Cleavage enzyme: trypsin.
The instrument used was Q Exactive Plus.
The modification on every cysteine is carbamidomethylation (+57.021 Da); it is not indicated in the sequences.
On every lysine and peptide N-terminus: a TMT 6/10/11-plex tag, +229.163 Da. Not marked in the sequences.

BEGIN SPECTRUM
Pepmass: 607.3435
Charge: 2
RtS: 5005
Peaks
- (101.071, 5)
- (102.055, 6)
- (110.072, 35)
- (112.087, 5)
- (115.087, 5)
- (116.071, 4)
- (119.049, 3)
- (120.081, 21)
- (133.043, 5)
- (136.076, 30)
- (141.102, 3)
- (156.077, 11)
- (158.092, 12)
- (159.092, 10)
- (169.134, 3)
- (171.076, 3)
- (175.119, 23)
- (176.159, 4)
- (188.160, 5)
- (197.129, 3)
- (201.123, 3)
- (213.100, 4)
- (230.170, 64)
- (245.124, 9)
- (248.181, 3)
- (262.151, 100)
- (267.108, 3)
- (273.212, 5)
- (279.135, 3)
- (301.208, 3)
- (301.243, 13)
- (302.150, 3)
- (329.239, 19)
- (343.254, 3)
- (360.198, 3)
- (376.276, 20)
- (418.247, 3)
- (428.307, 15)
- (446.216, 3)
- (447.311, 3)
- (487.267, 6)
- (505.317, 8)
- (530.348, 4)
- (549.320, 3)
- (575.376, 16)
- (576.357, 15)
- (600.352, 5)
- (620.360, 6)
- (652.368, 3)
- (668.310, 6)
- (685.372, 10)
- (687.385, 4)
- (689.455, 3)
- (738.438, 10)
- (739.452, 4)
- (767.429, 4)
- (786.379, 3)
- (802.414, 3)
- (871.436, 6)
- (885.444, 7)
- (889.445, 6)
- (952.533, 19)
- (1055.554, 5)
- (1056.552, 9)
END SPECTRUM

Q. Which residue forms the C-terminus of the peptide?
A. That is arginine (R).

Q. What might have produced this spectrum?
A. VVFYVDSR - 99%

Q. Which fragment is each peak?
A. 262.151 is y2, 230.170 is tag ion, 136.076 is immonium Y, 175.119 is y1, 120.081 is immonium F, 329.239 is b1, 952.533 is b6, 575.376 is b3, 428.307 is b2, 301.243 is a1, 158.092 is y1-NH3, 738.438 is b4, 245.124 is y2-NH3, 885.444 is y7, 112.087 is immonium R-NH3, 786.379 is y6